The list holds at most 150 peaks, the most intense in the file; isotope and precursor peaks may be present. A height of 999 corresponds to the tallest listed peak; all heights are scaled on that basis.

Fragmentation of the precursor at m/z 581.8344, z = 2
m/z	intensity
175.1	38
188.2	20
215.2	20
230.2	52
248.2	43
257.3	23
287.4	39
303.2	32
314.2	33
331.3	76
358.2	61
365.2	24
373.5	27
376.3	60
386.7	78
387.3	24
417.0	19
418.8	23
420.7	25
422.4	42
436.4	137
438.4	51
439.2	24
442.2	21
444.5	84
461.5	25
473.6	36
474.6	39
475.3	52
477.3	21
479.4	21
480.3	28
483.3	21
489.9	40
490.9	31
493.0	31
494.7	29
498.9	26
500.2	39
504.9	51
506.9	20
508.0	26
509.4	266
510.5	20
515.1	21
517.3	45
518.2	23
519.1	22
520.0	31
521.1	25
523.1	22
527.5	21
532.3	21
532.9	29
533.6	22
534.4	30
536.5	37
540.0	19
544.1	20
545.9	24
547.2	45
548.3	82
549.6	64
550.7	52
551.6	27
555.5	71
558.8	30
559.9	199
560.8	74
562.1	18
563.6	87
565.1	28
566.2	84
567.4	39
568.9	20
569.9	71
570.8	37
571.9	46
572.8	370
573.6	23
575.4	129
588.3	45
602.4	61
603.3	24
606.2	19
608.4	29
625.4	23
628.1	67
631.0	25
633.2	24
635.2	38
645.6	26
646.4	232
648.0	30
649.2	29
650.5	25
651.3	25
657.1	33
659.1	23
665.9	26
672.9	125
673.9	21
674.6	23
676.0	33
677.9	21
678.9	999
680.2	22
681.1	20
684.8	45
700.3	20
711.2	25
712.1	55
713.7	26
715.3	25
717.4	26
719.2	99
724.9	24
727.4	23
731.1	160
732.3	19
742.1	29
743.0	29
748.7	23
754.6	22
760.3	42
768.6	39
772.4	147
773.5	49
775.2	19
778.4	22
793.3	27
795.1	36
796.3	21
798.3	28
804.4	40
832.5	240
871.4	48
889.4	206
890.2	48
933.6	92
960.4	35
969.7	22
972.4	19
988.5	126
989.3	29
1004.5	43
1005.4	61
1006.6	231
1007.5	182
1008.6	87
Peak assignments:
517.3	y4
444.5	b2 +(+229.16)-TL
575.4	b3 +M
646.4	b4 +A
889.4	b6 +WG
988.5	b7 +V
832.5	y7 or b5
572.8	prec-H2O++
890.2	b6 isotope
Peptide call: (+229.16)-TLMAWGVR (0.99)
Modifications: a TMT 6/10/11-plex tag on the N-terminus
Elemental formula: C50[13C]4H88N13[15N]O12S
Calculated monoisotopic mass: 1161.6531 Da
Explained intensity: 17%
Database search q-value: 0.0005
Source protein: Autophagy-related protein 7 (PAPYR_2520, A0ABQ8UU37)
Protein positions: 357-364
Protein's organism: Paratrimastix pyriformis
Precursor neutral mass: 1161.654 Da
Order not shown by the fragments: T1-L2, W5-G6

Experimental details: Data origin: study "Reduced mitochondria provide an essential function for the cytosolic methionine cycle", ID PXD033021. Sample source (organism): Paratrimastix pyriformis. Sample conditions: material: cells; tmt channels: differential centrifugation subcellular fractions (LOPIT). Digest: trypsin. Spectra were recorded on Orbitrap Fusion using CID fragmentation. Fragment tolerance: 0.5 m/z.